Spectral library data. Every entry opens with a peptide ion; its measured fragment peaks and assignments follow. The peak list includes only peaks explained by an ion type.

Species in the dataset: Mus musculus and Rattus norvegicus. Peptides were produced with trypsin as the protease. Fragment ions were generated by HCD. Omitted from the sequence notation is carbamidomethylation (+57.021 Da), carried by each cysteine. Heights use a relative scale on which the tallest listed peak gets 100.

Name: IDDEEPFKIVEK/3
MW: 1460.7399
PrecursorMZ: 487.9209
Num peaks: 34
102.0552 24 Imm-E
120.0807 41 Imm-F
129.1021 63 y1-H2O
130.0858 34 y1-NH3
147.1124 47 y1
201.1231 51 a2
203.0651 17 int DD-CO
217.0815 19 int DE-CO
217.1340 15 int PF-CO
229.1170 25 b2
231.0602 52 int DD
241.0806 9 int EE-H2O
245.0760 29 int DE
245.1284 13 int PF
258.1418 24 y2-H2O
259.0912 16 int EE
276.1532 23 y2
360.1036 42 int DDE
373.2224 29 int PFK
375.2230 17 y3
430.7656 36 y7^2+
486.2837 30 y8-H2O^2+
550.7996 16 y9-H2O^2+
559.8061 16 y9^2+
585.3759 17 int PFKIV
616.4011 11 y5
617.3181 25 y10^2+
665.8271 7 y11-H2O^2+
674.8344 54 y11^2+
714.4180 28 int PFKIVE
842.5147 7 y7-H2O
860.5212 100 y7
974.4466 10 b8
989.5635 13 y8
Certainty: 0.99